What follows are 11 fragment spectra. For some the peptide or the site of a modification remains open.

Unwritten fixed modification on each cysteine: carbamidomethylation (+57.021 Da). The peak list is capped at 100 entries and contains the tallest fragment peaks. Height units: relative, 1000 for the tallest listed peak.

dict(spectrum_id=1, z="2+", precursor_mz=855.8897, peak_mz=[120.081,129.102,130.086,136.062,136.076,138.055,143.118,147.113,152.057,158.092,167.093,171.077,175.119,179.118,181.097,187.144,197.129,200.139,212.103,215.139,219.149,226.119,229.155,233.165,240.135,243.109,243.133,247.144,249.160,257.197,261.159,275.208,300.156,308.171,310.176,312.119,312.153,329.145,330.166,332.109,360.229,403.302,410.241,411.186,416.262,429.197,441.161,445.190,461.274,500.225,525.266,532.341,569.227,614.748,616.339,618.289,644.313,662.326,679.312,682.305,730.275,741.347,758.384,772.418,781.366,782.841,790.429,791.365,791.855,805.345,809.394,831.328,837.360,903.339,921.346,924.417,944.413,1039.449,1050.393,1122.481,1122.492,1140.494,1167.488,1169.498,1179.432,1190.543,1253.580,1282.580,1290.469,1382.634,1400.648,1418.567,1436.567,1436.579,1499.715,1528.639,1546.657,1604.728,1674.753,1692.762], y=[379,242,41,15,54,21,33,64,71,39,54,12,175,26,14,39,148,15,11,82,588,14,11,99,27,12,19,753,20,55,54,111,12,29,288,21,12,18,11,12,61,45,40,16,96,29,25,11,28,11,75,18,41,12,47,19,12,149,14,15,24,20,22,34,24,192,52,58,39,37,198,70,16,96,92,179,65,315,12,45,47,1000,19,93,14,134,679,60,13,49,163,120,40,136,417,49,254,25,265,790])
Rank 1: EGLELPEDEEEKKK + a calcium ion in place of two protons (+37.947 Da) (site open)
P(correct): 40%
Not ruled out: other (prob. 60%)
What each peak is:
129.102  y1-18
130.086  y1-17
147.113  y1
257.197  y2-18
275.208  y2
300.156  b3
403.302  y3
411.186  b4-18
429.197  b4
532.341  y4
772.418  y6-18
782.841  b13^2
790.429  y6
791.365  y13^2
903.339  b8-18
921.346  b8
1050.393  b9
1169.498  y9
1179.432  b10
1282.580  y10
1290.469  b11-18
1418.567  b12-18
1436.579  b12
1546.657  b13-18

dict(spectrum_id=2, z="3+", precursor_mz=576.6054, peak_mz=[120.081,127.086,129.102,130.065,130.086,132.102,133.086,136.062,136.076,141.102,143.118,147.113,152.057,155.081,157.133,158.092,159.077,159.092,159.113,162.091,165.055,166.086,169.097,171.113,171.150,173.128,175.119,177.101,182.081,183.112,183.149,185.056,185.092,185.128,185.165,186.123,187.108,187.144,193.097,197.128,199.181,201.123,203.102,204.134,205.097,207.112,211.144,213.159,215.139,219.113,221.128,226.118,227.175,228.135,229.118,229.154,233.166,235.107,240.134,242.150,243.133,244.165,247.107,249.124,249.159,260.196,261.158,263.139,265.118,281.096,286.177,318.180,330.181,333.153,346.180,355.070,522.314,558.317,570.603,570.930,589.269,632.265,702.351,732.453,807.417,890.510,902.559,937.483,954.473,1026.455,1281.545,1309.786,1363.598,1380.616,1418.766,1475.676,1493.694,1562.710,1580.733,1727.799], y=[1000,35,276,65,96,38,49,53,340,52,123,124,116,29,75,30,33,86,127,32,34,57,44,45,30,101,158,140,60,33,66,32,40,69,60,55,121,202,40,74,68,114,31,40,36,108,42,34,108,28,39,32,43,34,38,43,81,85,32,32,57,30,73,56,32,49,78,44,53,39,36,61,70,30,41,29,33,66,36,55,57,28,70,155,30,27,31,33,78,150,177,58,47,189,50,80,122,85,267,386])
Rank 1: FSLVGIAGQDLNEGNR and a calcium ion in place of two protons (+37.947 Da), position not fixed by the fragments
P(correct): 90%
From protein: Plastin-2 (Lcp1, Q61233)
What each peak is:
120.081  Imm-F
158.092  y1-17
175.119  y1
207.112  a2
235.107  b2
242.150  internal GIA
330.181  b3-18
346.180  y3
570.603  precursor-18^3
570.930  precursor-17^3
589.269  y5
702.351  y6
1026.455  b10
1281.545  y12
1363.598  y13-17
1380.616  y13
1475.676  y14-18
1493.694  y14
1562.710  y15-18
1580.733  y15
1727.799  precursor

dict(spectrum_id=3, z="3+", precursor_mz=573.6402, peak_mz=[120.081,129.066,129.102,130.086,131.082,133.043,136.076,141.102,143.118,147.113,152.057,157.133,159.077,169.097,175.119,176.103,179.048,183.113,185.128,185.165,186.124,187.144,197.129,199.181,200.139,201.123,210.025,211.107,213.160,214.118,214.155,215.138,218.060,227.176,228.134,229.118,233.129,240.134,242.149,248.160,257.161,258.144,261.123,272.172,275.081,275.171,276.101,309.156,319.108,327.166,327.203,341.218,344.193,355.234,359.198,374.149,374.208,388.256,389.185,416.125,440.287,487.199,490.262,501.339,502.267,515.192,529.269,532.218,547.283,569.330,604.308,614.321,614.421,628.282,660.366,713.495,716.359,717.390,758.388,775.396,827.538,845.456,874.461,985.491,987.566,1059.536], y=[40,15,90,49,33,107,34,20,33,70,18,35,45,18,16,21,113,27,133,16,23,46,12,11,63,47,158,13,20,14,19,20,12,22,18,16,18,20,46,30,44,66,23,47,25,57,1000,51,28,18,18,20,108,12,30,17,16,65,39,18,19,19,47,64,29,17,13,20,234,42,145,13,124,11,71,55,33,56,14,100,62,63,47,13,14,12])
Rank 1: KTNPYIQVDIGGGQTK
P(correct): 75%
Not ruled out: other (prob. 25%)
What each peak is:
129.102  y1-18
130.086  y1-17
136.076  Imm-Y
147.113  y1
228.134  internal IGG
248.160  y2
327.166  b3-17
341.218  internal IQV
344.193  b3
359.198  b6^2
374.208  internal PYI
490.262  y5
502.267  internal PYIQ
529.269  y6-18
547.283  y6
604.308  b5
660.366  y7
716.359  internal PYIQVD
717.390  b6
775.396  y8
845.456  b7
874.461  y9
985.491  y10-17

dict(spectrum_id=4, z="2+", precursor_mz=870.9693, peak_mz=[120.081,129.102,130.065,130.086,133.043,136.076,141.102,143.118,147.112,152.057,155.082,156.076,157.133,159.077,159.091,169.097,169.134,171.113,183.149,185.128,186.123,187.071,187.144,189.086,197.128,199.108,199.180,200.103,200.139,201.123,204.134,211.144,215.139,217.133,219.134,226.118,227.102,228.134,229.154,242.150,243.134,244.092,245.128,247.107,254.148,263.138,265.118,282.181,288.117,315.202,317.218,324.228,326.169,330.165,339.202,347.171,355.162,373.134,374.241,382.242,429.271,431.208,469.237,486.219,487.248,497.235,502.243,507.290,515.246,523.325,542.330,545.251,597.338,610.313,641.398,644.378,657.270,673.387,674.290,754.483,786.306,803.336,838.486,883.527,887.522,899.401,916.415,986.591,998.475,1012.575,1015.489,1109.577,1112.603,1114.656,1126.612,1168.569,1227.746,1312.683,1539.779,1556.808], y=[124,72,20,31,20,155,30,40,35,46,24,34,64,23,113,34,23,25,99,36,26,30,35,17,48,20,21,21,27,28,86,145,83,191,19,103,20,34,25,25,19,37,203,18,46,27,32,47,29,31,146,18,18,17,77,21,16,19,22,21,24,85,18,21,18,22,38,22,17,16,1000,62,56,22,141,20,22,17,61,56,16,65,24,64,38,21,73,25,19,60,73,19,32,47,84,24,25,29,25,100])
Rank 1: none found

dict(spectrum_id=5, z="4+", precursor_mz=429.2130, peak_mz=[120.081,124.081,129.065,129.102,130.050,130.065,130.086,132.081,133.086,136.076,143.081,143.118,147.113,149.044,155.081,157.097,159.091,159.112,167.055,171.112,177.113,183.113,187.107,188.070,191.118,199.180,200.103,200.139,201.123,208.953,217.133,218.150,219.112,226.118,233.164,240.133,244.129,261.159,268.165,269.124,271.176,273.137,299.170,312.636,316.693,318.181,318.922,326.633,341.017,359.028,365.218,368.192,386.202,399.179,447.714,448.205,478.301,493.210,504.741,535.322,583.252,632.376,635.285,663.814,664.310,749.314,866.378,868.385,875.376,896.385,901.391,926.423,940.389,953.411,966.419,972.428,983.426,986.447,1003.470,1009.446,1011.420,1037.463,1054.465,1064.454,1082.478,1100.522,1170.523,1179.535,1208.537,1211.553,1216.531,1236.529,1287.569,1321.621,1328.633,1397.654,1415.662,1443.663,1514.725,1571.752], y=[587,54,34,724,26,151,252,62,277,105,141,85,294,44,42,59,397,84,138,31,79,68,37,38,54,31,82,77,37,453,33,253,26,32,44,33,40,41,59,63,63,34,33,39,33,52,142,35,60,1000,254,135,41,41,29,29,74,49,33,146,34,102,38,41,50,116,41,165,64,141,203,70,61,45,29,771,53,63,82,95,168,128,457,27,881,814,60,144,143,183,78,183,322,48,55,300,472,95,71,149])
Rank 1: AAGVSVEPFWPGLFAK with a calcium ion in place of two protons (+37.947 Da) (unlocalised)
P(correct): 90%
From protein: Large ribosomal subunit protein P1 (Rplp1, P47955)
What each peak is:
120.081  Imm-F
129.102  y1-18
130.086  y1-17
143.081  b2
147.113  y1
159.091  Imm-W
183.113  y3^2
200.103  b3
200.139  y2-18
201.123  y2-17
218.150  y2
226.118  internal GVS-18
244.129  internal GVS
268.165  y5^2
271.176  a4
299.170  b4
316.693  y6^2
318.181  internal GLF
365.218  y3
368.192  b5-18
386.202  b5
478.301  y4
535.322  y5
632.376  y6
749.314  b8
868.385  a9
896.385  b9
1064.454  b10-18
1208.537  a12
1211.553  y10-18
1236.529  b12
1328.633  y11
1397.654  y12-18
1415.662  y12
1514.725  y13
1571.752  y14

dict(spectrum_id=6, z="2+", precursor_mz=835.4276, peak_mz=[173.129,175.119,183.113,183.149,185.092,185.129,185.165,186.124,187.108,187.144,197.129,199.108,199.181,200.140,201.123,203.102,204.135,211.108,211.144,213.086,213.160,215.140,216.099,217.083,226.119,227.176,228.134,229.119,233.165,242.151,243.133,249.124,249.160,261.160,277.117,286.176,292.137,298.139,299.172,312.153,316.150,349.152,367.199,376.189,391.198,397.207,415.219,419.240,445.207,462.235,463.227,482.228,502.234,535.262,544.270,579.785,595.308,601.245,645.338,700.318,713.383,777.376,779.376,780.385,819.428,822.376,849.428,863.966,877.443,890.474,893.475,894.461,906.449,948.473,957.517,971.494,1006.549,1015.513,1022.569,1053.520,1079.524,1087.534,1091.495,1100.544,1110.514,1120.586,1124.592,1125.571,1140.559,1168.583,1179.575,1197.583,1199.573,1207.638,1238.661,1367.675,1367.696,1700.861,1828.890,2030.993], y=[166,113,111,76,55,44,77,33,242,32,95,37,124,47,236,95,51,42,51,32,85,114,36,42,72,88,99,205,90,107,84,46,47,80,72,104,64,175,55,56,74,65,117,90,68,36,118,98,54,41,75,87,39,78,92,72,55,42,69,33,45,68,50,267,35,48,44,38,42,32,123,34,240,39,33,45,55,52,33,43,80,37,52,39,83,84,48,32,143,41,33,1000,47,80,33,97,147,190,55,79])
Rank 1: no reliable match

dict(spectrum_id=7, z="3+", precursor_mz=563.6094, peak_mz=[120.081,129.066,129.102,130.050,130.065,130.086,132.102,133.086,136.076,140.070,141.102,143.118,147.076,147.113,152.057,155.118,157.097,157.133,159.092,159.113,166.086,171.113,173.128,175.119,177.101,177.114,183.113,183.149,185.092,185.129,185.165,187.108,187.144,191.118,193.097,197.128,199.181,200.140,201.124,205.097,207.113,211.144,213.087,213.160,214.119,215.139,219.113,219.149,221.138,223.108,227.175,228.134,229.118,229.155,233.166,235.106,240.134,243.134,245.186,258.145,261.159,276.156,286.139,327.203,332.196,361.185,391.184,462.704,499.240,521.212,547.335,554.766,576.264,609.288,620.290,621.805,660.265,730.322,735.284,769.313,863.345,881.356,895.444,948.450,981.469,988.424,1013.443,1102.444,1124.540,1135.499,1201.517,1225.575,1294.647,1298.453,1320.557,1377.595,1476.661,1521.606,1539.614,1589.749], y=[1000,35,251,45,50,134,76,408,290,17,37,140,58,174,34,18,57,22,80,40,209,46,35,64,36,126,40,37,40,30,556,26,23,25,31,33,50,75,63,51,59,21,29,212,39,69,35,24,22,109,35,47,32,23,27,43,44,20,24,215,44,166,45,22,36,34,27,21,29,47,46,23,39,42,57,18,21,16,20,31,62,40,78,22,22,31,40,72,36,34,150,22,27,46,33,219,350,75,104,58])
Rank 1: VLVGANFEEVAFDEK plus a sodium ion in place of a proton (+21.982 Da), site not determined
P(correct): 90%
From protein: Protein disulfide-isomerase (P4hb, P09103)
What each peak is:
120.081  Imm-F
129.066  internal GA
129.102  y1-18
130.086  y1-17
143.118  internal VA-28
147.113  y1
157.097  internal VG
171.113  internal VA
185.165  a2
191.118  internal AF-28
213.160  b2
219.113  internal AF
228.134  internal VGA
258.145  y2-18
276.156  y2
391.184  y3
609.288  y5
730.322  y13-17^2
981.469  b9
988.424  y8
1135.499  y9
1377.595  y12
1476.661  y13
1589.749  y14

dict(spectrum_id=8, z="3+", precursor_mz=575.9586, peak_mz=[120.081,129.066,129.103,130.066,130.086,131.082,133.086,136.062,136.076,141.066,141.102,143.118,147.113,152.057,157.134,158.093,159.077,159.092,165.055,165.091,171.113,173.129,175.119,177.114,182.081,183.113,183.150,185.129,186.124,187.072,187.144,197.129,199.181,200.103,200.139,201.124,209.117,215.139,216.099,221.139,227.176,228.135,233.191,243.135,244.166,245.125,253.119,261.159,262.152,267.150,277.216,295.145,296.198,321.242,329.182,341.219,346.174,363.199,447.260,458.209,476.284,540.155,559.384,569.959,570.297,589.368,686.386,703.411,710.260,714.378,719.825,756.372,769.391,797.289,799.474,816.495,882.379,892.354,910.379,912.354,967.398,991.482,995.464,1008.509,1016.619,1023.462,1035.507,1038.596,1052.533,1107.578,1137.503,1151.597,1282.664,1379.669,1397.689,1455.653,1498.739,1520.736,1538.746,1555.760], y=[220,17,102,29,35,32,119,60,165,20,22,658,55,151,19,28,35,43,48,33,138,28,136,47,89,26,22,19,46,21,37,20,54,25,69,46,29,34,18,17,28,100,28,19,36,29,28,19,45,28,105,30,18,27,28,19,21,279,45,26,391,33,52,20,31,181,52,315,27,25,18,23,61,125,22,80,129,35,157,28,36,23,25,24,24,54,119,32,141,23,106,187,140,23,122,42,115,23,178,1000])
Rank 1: GLGTDEDSILNLLTSR with a sodium ion in place of a proton (+21.982 Da) (unlocalised)
P(correct): 90%
From protein: Annexin A5 (Anxa5, P48036)
What each peak is:
131.082  internal GT-28
141.066  internal GT-18
143.118  a2
158.093  y1-17
159.077  internal GT
171.113  b2
173.129  internal SI-28
175.119  y1
183.113  internal SI-18
187.144  internal LT-28
197.129  internal LT-18
199.181  internal IL-28
200.139  a3
201.124  internal SI
215.139  internal LT
227.176  internal IL
228.135  b3
245.125  y2-17
262.152  y2
329.182  b4
341.219  internal ILN
346.174  y3-17
363.199  y3
476.284  y4
569.959  precursor-18^3
570.297  precursor-18^3+i
589.368  y5
686.386  y6-17
703.411  y6
710.260  b7
797.289  b8
799.474  y7-17
816.495  y7
882.379  a9
910.379  b9
995.464  a10
1016.619  y9
1023.462  b10
1137.503  b11
1282.664  y11
1379.669  y12-18
1397.689  y12
1498.739  y13
1538.746  y14-17
1555.760  y14

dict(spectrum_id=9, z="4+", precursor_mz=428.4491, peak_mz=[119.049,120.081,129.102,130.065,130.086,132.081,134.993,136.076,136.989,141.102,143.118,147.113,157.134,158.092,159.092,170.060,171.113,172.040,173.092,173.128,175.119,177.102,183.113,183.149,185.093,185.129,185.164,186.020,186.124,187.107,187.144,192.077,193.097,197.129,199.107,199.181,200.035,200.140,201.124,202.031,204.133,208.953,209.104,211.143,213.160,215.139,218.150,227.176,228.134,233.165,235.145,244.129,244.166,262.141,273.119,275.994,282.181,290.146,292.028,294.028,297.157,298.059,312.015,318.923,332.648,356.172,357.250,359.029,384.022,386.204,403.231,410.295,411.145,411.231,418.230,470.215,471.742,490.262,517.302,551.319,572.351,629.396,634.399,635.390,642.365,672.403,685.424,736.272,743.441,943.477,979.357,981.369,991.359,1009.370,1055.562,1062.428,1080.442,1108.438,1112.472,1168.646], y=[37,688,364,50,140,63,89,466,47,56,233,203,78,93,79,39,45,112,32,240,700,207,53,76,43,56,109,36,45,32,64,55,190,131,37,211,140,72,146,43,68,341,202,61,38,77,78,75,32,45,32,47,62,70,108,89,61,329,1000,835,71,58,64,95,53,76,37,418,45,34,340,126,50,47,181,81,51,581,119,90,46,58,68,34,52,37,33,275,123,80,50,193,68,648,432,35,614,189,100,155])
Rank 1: AHFNLDESGVLSLDR, carrying a calcium ion in place of two protons (+37.947 Da) at an undetermined site
P(correct): 90%
From protein: Hypoxia up-regulated protein 1 (Hyou1, Q9JKR6)
What each peak is:
120.081  Imm-F
158.092  y1-17
175.119  y1
209.104  b2
244.129  internal SGV
273.119  y2-17
290.146  y2
356.172  b3
386.204  y3-17
403.231  y3
470.215  b4
490.262  y4
736.272  b6
981.369  a9
991.359  b9-18
1009.370  b9
1080.442  a10
1108.438  b10

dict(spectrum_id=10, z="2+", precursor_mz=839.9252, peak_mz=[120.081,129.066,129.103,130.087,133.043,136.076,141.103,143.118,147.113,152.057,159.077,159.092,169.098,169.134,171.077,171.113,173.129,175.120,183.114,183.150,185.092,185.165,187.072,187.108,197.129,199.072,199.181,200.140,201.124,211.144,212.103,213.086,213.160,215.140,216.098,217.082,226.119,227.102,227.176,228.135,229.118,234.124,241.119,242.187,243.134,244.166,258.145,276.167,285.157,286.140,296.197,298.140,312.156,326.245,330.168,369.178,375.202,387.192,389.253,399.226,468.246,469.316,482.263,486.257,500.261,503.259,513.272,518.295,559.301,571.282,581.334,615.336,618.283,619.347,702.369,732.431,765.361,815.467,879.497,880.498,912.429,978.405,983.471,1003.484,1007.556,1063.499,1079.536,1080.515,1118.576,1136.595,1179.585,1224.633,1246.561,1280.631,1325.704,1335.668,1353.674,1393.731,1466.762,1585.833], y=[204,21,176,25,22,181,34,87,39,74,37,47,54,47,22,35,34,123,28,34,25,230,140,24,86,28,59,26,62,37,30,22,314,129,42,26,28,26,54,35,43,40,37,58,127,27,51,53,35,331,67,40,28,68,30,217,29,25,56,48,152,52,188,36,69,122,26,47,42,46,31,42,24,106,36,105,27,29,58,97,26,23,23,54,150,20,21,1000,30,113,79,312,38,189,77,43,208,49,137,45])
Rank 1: DAVITVPAFFN(+0.98)QAER
P(correct): 95%
Theoretical neutral mass: 1677.8362 Da | Backbone bonds with an ion: 12 of 14 | From protein: Hypoxia up-regulated protein 1 (Hyou1, Q9JKR6) | Order not shown by the fragments: D1-A2, A13-E14
What each peak is:
120.081  Imm-F
159.077  a2
175.120  y1
187.072  b2
258.145  a3
286.140  b3
375.202  y3
399.226  b4
482.263  b5-18
503.259  y4
581.334  b6-18
618.283  y5
765.361  y6
912.429  y7
983.471  y8
1063.499  y9-17
1080.515  y9
1179.585  y10
1280.631  y11
1393.731  y12

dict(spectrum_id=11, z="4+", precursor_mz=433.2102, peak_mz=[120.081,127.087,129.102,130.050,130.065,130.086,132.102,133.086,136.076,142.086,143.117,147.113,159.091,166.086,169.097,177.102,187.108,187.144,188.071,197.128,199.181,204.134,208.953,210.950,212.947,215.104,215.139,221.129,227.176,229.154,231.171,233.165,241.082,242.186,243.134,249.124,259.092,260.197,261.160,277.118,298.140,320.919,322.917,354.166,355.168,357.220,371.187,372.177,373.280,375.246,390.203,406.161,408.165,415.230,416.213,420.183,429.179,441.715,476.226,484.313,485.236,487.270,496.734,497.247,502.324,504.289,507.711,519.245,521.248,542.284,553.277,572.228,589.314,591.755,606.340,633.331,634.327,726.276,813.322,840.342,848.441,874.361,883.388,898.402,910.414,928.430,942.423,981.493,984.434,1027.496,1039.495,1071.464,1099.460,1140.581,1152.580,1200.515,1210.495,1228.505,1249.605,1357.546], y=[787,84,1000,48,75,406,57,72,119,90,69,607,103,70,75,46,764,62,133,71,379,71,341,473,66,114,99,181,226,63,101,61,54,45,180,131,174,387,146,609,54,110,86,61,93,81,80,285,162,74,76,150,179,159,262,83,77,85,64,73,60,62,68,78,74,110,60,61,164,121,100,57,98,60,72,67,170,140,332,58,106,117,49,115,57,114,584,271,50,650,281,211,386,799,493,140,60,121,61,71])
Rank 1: DVTFSPATIEEELIK plus a calcium ion in place of two protons (+37.947 Da), site not determined
P(correct): 40%
Not ruled out: other (prob. 60%)
What each peak is:
120.081  Imm-F
129.102  y1-18
130.086  y1-17
147.113  y1
187.108  a2
187.144  y3^2
215.104  b2
242.186  y2-18
260.197  y2
298.140  b3-18
354.166  internal EEL-18
372.177  internal EEL
373.280  y3
484.313  y4-18
502.324  y4
1071.464  a10
1099.460  b10
1200.515  a11
1210.495  b11-18
1228.505  b11
1249.605  y11-18
1357.546  b12

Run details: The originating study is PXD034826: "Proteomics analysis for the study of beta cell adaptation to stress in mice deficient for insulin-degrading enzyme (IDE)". The origin of the sample is Mus musculus. The study asks how deficiency of insulin-degrading enzyme (IDE) affects protein homeostasis and the unfolded protein response in pancreatic beta cells. Islets from three IDE knockout and three wild-type non-obese diabetic (NOD) mice were compared by label-free proteomics, each sample injected three times. Proteins were proteolysed with trypsin. These spectra were measured on timsTOF. These are deconvoluted peaks, so an ion of higher charge, the precursor included, can appear at its 1+ m/z.